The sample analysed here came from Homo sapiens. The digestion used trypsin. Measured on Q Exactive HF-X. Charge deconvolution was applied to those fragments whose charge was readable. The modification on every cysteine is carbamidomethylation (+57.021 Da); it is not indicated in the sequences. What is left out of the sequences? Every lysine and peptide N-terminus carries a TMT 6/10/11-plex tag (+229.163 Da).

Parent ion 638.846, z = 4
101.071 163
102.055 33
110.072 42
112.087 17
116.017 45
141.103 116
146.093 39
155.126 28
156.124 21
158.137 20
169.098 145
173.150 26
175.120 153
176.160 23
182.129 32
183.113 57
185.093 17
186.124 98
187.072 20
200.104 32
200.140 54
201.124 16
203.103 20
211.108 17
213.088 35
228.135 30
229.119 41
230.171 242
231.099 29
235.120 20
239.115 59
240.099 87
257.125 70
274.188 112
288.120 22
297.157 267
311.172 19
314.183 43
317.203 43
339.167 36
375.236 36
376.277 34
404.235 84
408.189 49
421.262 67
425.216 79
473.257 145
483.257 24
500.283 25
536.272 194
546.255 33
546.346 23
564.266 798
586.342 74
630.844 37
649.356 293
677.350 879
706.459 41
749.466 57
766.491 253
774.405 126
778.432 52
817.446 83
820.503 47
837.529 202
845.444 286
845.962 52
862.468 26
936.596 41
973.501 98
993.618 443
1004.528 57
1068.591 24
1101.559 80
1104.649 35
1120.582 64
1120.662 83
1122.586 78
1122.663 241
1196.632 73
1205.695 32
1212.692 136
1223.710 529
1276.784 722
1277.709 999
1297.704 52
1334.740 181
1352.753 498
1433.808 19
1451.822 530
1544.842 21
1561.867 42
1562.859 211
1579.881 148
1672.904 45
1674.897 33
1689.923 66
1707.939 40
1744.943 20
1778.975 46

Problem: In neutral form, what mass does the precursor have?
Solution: Taking the proton mass 1.00728 off the m/z and then multiplying by 4 gives 2551.355 Da.

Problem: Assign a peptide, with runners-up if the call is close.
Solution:
1) SSCLPAQQVETEGVAPHKR (very strong, 99%)

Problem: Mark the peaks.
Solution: imm. Q = 101.071, imm. E = 102.055, imm. H = 110.072, imm. R-NH3 = 112.087, internal PA-CO = 141.103, internal PA = 169.098, y1+ = 175.120, internal EG = 187.072, internal AQ = 200.104, internal QV-CO = 200.140, internal VE-CO = 201.124, internal ET-CO = 203.103, internal VE-H2O = 211.108, internal ET-H2O = 213.088, internal QV = 228.135, internal VE = 229.119, tag ion = 230.171, internal ET = 231.099, internal PH = 235.120, internal QQ = 257.125, internal TEG = 288.120, internal PAQ = 297.157, b1+ = 317.203, y4-NH3++ = 375.236, b2+ = 404.235, internal PAQQ = 425.216, a3+ = 536.272, b3-H2O+ = 546.255, b3+ = 564.266, a4+ = 649.356, b4+ = 677.350, y4-NH3+ = 749.466, y4+ = 766.491, b5+ = 774.405, a6+ = 817.446, y5-NH3+ = 820.503, y5+ = 837.529, b6+ = 845.444, y13-NH3++ = 845.962, y6+ = 936.596, b7+ = 973.501, y7+ = 993.618, b8+ = 1101.559, y8-H2O+ = 1104.649, y8+ = 1122.663, y9-H2O+ = 1205.695, y9+ = 1223.710, y10-H2O+ = 1334.740, y10+ = 1352.753, y11-H2O+ = 1433.808, y11+ = 1451.822, y12-H2O+ = 1561.867, y12-NH3+ = 1562.859, y12+ = 1579.881, y13-H2O+ = 1689.923, y13+ = 1707.939, y14+ = 1778.975

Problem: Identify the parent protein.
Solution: Little elongation complex subunit 2 (ICE2, Q659A1), residues 961 to 979.

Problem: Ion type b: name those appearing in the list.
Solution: b1, b2, b3, b4, b5, b6, b7 and b8.

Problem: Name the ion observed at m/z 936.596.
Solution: The ion observed at m/z 936.596 is y6+. It represents the last 6 residues (VAPHKR), charge 1+.